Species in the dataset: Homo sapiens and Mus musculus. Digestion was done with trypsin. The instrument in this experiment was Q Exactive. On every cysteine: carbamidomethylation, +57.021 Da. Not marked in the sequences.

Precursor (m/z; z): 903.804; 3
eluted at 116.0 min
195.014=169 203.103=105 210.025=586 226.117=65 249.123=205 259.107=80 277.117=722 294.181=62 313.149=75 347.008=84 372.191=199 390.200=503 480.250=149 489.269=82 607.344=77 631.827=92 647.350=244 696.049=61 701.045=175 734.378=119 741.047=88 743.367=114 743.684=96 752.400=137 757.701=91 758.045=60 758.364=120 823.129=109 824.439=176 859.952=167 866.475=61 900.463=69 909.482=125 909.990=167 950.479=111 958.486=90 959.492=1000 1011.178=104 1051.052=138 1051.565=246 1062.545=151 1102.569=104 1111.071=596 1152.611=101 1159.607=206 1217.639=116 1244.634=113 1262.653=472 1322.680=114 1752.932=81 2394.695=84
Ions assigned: 294.18 y2 +FK, 647.35 y5 +PQQ, 734.38 y6 +S, 959.49 y8 +PQ, 480.25 y8 2+, 1159.61 y10 +SL, 1322.68 y11 +Y, 1062.55 y18 2+, 1111.07 y19 2+ +P, 277.12 b2 +EF, 390.20 b3 +L, 489.27 b4 +V, 259.11 b2-H2O, 372.19 b3-H2O, 249.12 a2, 226.12 internal PQ, 313.15 internal PQS
Suggested sequence: EFLVPSREPGKFYSLPQSPQQFK
Certainty: 99%
Modified residues: none
Elemental formula: C127H189N31O35
Intensity explained: 49%
Backbone bonds with an ion: 10 of 22
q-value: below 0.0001
Precursor neutral mass: 2708.390 Da
Residues the ladder does not order: E1-F2, S6-F12, S14-L15, P16-Q17, P19-Q21, F22-K23